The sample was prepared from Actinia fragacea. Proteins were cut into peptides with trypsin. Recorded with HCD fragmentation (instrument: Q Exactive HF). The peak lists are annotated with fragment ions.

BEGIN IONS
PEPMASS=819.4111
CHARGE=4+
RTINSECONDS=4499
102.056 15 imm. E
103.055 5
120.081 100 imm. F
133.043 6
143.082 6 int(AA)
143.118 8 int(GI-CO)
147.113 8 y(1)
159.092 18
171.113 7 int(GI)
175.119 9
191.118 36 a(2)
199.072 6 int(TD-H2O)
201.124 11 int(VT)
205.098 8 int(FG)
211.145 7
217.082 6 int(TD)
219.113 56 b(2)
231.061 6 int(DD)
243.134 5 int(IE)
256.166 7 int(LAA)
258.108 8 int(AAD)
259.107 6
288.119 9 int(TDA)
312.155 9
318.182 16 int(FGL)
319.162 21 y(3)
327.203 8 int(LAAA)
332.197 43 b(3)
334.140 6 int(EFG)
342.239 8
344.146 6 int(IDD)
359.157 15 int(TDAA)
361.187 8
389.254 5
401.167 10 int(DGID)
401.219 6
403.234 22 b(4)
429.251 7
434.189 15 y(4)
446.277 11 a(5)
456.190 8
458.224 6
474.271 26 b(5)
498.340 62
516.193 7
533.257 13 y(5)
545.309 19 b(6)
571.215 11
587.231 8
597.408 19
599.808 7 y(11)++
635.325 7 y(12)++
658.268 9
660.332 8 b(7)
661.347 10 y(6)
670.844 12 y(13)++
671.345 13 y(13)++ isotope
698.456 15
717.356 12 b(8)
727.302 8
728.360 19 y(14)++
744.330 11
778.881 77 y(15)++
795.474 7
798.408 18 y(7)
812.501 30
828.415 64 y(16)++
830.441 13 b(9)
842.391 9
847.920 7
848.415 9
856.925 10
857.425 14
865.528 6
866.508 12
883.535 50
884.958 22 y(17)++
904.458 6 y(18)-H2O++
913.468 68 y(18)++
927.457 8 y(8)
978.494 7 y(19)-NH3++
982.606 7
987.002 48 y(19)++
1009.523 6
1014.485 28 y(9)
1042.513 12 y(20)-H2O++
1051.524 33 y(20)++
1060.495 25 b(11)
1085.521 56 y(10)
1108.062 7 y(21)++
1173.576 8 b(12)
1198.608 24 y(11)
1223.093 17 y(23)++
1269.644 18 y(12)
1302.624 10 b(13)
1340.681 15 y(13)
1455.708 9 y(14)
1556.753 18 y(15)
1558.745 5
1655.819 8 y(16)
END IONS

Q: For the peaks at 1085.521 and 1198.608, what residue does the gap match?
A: The step is 113.087; leucine or isoleucine (L/I) has residue mass 113.084 and matches it.

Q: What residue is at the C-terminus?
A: Lysine (K).

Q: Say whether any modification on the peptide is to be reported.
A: No, none to report.

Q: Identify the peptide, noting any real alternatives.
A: AFLAAADGIDDIEFGLVTDAAIASEHKVDGDK (confident)